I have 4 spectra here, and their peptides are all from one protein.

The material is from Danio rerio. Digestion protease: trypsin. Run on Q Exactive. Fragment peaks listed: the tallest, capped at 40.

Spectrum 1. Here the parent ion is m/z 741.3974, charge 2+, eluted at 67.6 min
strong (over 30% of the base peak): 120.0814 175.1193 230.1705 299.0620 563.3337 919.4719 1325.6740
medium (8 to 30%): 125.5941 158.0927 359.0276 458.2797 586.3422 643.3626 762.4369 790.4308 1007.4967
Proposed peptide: [+229.1629]-LDQGFELQFR
P(correct): 99%
Labelled peaks:
175.1193 → y1
563.3337 → y4
458.2797 → b2
586.3422 → b3
643.3626 → b4
790.4308 → b5
919.4719 → b6
158.0927 → y1-NH3
1007.4967 → y8-NH3
762.4369 → a5
120.0814 → immonium F
230.1705 → cleaved tag

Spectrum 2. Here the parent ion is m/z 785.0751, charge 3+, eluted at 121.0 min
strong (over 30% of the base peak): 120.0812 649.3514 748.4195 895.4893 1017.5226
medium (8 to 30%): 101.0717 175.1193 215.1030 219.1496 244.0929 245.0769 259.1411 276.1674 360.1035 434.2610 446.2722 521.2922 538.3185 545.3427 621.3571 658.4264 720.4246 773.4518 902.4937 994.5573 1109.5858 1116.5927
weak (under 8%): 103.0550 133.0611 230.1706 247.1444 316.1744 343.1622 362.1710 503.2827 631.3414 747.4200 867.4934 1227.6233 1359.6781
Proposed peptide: [+229.1629]-GFSQVFVDQVDEDIVAVTR
P(correct): 99%
Labelled peaks:
175.1193 → y1
276.1674 → y2
446.2722 → y4
545.3427 → y5
658.4264 → y6
773.4518 → y7
902.4937 → y8
1017.5226 → y9
1116.5927 → y10
1359.6781 → y12
434.2610 → b2
521.2922 → b3
649.3514 → b4
748.4195 → b5
895.4893 → b6
994.5573 → b7
1109.5858 → b8
259.1411 → y2-NH3
1227.6233 → y11-NH3
503.2827 → b3-H2O
631.3414 → b4-H2O
621.3571 → a4
720.4246 → a5
867.4934 → a6
215.1030 → int VD
219.1496 → int VF-CO
244.0929 → int DQ
245.0769 → int DE
247.1444 → int VF
343.1622 → int VDQ
360.1035 → int DED
362.1710 → int FVD
101.0717 → immonium Q
120.0812 → immonium F
230.1706 → cleaved tag

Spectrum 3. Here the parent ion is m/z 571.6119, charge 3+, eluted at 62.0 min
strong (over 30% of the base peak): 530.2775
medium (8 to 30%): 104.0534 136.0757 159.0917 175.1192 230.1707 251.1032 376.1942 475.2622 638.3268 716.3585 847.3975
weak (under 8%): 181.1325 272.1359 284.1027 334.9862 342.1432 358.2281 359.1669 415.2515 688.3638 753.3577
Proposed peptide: [+229.1629]-QGDWMIDYVSNR
P(correct): 99%
Labelled peaks:
175.1192 → y1
376.1942 → y3
475.2622 → y4
638.3268 → y5
753.3577 → y6
358.2281 → b1
415.2515 → b2
530.2775 → b3
716.3585 → b4
847.3975 → b5
272.1359 → y2-NH3
359.1669 → y3-NH3
688.3638 → a4
104.0534 → immonium M
136.0757 → immonium Y
159.0917 → immonium W
230.1707 → cleaved tag

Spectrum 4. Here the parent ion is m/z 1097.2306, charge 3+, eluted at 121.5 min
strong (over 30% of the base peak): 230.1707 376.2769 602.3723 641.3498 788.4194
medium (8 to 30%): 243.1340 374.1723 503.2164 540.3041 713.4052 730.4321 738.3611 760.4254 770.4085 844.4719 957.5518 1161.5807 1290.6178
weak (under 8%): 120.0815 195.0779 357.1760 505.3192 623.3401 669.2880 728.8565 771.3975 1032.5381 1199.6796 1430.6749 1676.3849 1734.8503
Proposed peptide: [+229.1629]-YFTFPFEETTLEQDLELINQPEK[+229.1629]
P(correct): 99%
Labelled peaks:
376.2769 → y1
505.3192 → y2
602.3723 → y3
730.4321 → y4
844.4719 → y5
957.5518 → y6
1199.6796 → y8
540.3041 → b2
641.3498 → b3
788.4194 → b4
1032.5381 → b6
1161.5807 → b7
1290.6178 → b8
1734.8503 → b12
713.4052 → y4-NH3
623.3401 → b3-H2O
770.4085 → b4-H2O
760.4254 → a4
243.1340 → int LE
357.1760 → int QDL
374.1723 → int PFE
503.2164 → int PFEE
120.0815 → immonium F
230.1707 → cleaved tag

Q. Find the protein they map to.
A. Glycogen debranching enzyme isoform X2 (agla, A0AC58H2E3).